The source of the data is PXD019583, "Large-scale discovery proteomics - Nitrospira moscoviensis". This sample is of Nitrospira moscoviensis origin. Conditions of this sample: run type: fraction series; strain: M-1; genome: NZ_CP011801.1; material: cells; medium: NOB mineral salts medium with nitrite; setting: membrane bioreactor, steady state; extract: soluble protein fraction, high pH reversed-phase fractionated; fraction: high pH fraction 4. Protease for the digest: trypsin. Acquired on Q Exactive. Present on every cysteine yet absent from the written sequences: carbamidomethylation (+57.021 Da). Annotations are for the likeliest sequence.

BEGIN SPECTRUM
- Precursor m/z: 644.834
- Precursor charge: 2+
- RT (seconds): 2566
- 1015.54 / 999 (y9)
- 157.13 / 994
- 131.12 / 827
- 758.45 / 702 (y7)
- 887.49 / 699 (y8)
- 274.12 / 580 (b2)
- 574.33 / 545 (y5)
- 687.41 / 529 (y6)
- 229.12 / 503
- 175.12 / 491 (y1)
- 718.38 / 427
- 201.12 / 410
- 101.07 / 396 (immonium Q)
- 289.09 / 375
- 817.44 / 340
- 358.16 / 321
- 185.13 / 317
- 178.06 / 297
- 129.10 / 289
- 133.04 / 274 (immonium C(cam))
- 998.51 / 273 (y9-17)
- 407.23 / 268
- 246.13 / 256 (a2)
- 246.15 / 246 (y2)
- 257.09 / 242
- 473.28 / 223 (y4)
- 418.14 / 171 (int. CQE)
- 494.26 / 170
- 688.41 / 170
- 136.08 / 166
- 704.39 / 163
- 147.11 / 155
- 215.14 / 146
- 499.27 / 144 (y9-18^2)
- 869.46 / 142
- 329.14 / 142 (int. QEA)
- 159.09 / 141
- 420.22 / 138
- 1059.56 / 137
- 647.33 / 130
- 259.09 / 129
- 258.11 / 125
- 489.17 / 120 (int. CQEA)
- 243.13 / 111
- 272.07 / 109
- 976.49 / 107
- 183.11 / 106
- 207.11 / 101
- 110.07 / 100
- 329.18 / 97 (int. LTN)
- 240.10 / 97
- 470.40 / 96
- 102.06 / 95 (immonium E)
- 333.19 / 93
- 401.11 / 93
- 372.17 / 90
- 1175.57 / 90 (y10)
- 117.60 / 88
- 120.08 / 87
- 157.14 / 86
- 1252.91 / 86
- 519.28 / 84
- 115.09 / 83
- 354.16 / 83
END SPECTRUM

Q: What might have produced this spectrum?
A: ICQEALTNIAR (0.99)

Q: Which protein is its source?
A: Nitrogen regulation protein B (NITMOv2_3971, A0A0K2GHC1), residues 558 to 568.